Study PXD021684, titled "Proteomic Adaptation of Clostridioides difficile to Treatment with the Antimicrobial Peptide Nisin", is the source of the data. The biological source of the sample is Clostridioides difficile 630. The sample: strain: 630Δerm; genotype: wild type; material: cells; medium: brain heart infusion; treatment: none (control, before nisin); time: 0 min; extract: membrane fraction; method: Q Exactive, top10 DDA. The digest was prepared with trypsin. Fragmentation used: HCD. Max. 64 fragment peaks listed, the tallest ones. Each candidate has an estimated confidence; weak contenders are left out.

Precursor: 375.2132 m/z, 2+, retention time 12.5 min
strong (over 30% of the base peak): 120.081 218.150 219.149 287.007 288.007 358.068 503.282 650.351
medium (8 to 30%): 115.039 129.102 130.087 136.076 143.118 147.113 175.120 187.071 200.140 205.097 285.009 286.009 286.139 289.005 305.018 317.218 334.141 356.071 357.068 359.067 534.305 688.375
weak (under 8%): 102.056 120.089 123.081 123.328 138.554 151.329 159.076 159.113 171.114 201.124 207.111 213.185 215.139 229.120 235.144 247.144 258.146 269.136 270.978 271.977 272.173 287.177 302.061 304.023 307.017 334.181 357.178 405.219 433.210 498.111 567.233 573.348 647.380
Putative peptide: VFGEVAK
Match probability: 0.95
Formula: C35H56N8O10; Calculated mass: 748.4119 Da; Mass error: -0.1 ppm; Intensity explained: 50%; Bond coverage: 5 of 6; Organism: Clostridioides difficile; Observed mass: 748.412 Da; Order not fixed by the main ion series: G3-E4
Identified fragments:
120.081 → immonium F
503.282 → y5
650.351 → y6
219.149 → a2
218.150 → y2
147.113 → y1
286.139 → GEV internal
129.102 → y1-H2O
334.141 → FGE internal
317.218 → y3
130.087 → y1-NH3
200.140 → y2-H2O
357.178 → GEVA internal
201.124 → y2-NH3
433.210 → b4
247.144 → b2
102.056 → immonium E